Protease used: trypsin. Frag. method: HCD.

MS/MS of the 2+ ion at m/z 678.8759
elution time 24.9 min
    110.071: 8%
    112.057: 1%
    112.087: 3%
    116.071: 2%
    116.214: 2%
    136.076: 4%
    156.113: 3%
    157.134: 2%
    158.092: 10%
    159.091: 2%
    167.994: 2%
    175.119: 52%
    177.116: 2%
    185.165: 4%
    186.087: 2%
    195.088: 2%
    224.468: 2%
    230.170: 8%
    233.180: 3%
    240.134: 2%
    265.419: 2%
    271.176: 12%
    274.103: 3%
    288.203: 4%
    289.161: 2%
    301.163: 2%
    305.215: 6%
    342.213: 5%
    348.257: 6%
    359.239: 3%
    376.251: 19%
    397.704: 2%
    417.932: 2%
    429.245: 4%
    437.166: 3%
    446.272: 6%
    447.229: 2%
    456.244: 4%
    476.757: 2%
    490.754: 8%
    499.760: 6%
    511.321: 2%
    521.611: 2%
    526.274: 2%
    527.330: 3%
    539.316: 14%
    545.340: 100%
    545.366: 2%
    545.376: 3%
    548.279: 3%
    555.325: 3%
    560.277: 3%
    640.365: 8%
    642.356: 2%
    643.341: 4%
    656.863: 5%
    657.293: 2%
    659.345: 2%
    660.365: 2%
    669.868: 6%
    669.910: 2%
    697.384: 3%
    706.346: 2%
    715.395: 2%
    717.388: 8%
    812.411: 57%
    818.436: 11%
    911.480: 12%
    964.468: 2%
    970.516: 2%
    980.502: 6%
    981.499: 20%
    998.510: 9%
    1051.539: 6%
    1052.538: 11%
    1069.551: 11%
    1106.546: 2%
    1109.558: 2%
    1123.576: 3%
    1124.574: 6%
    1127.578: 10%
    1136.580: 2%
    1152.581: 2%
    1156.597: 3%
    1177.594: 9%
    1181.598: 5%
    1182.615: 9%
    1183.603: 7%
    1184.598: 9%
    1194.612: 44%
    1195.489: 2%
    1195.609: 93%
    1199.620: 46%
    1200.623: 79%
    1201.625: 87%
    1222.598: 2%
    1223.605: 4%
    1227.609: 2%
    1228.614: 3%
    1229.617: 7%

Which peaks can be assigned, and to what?
  175.119 y1
  288.203 y2
  359.239 y3
  446.272 y4
  545.340 y5
  660.365 y6
  717.388 y7
  818.436 y8
  981.499 y9
  376.251 b1
  539.316 b2
  640.365 b3
  697.384 b4
  812.411 b5
  911.480 b6
  998.510 b7
  1069.551 b8
  158.092 y1-17
  271.176 y2-17
  342.213 y3-17
  429.245 y4-17
  527.330 y5-18
  642.356 y6-18
  643.341 y6-17
  964.468 y9-17
  980.502 b7-18
  1051.539 b8-18
  348.257 a1
  511.321 a2
  970.516 a7
  669.868 parent-18^2
  274.103 internal TGD
  437.166 internal YTGD
  112.087 imm. R-17
  136.076 imm. Y
  305.215 cleaved tag

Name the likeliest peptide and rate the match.
[TMTpro]-AYTGDVSALR
Certainty: almost certain, 99%